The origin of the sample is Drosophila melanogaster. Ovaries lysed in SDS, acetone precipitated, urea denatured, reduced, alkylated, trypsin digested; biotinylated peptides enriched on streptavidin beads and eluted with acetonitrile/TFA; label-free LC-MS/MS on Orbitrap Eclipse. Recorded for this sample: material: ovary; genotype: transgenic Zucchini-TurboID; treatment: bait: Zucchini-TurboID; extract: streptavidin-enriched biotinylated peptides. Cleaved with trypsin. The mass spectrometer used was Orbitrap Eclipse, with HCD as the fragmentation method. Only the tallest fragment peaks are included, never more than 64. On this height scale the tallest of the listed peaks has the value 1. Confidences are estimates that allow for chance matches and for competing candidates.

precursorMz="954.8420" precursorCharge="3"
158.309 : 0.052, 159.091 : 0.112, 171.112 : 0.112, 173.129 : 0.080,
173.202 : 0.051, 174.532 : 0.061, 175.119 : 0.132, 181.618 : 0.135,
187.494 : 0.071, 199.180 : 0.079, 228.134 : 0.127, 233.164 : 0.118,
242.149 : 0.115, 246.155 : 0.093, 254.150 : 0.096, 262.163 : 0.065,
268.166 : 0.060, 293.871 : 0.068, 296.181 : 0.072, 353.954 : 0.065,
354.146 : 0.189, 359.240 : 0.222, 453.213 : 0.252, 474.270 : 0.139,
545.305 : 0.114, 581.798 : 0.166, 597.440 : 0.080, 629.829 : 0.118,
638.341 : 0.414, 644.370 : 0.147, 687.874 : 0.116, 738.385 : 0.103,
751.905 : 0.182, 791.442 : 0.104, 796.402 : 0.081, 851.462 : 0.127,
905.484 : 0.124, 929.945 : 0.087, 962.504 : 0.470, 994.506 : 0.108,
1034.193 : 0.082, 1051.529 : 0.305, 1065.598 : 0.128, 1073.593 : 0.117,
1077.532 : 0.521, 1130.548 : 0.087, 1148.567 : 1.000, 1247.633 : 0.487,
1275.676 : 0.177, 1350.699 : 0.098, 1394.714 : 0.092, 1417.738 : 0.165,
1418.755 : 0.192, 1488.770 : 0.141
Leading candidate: [+57.0215]-IFTIEKNIGMAVAGLVADGNFVADIAR
Chance of being right: 75%
Other possibilities: IFTIEK[+57.0215]NIGMAVAGLVADGNFVADIAR (5%)
The doubt is over which residue is modified.
Peak annotations, assuming the first:
y11	1148.567
y10	1077.532
y12	1247.633
y9	962.504
b11 2+	638.341
y3	359.240
b14 2+	751.905
b11	1275.676
y14	1417.738
y6	644.370
y15	1488.770
y4	474.270
y1	175.119
int(NI)	228.134
y8	905.484
b11-NH3 2+	629.829
b9	1073.593
b12 2+	687.874
int(AVA)	242.149
y5	545.305
b1	171.112
y7	791.442
y2	246.155
y11-H2O	1130.548